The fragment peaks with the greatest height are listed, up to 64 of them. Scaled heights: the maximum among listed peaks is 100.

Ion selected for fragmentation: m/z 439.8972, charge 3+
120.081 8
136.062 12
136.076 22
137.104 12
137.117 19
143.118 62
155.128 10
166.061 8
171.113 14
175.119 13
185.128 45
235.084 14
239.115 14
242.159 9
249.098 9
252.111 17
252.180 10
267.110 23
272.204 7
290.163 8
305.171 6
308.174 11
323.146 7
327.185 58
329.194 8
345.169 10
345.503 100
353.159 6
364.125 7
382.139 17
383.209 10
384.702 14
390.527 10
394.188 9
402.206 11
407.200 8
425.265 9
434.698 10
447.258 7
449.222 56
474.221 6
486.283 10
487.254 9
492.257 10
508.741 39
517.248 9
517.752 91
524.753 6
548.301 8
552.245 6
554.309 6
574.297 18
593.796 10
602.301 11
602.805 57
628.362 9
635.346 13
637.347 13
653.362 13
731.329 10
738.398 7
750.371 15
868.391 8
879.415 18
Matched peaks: y1 +R(+10.01) at 185.128, y5 at 653.362, y5²⁺ at 327.185, y6²⁺ +D at 384.702, y7²⁺ +E at 449.222, y8²⁺ +H at 517.752, y8³⁺ at 345.503, y9²⁺ +I at 574.297, y10²⁺ +G at 602.805, y10³⁺ at 402.206, b2 +LG at 171.113, y5-H2O at 635.346, y6-H2O at 750.371, y7-H2O at 879.415, y8-H2O²⁺ at 508.741, y10-H2O²⁺ at 593.796, a2 at 143.118, internal-HE-CO at 239.115, internal-HE-H2O at 249.098, internal-HE at 267.110, internal-GIH at 308.174, internal-HED-H2O at 364.125, internal-HED at 382.139
Top hit: LGIHEDSTNR(+10.01)R(+10.01)
Conf.: very high
Elemental formula: C40[13C]12H88N12[15N]8O19 | Bonds covered: 7 of 10 | Organism: Homo sapiens | Observed mass: 1316.670 Da | Residues whose order the peaks leave open: S7-R10

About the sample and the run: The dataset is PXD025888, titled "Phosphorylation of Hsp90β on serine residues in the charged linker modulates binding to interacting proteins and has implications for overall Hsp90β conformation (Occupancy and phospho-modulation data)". Sampled organism(s): Homo sapiens. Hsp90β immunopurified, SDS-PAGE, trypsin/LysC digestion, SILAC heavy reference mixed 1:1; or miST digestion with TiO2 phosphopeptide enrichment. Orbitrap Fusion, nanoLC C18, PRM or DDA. The experiment used Orbitrap Fusion as its mass spectrometer.